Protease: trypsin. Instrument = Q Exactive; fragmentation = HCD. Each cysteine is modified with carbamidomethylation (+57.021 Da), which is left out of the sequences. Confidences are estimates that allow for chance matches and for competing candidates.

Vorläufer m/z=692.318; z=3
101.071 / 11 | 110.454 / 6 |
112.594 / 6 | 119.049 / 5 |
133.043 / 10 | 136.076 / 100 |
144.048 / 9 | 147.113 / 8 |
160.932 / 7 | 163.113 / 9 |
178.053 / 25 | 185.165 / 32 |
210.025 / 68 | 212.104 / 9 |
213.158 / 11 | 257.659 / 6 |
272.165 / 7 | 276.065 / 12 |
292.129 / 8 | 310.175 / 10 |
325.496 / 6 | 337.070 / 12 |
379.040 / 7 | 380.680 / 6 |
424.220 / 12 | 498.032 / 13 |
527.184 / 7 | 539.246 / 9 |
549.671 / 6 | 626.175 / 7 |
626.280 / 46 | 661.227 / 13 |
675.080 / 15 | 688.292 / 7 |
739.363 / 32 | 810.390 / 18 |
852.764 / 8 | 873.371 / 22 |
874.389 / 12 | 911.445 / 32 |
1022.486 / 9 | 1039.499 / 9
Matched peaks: 147.113 (y1 +K), 310.175 (y2 +Y), 424.220 (y3 +N), 539.246 (y4 +D), 626.280 (y5 +S), 739.363 (y6 +I), 810.390 (y7 +A), 911.445 (y8 +T), 1039.499 (y9 +Q), 213.158 (b2 +LV), 688.292 (b6), 873.371 (b8 +NA), 1022.486 (y9-NH3), 185.165 (a2), 276.065 (int. CD), 292.129 (int. YQ), 101.071 (immonium Q), 133.043 (immonium C(cam)), 136.076 (immonium Y)
Suggested sequence: LVCDAENAYQTAISDNYK
Confidence in the match: 99%
Alternatives: none
Observed mass: 2073.932 Da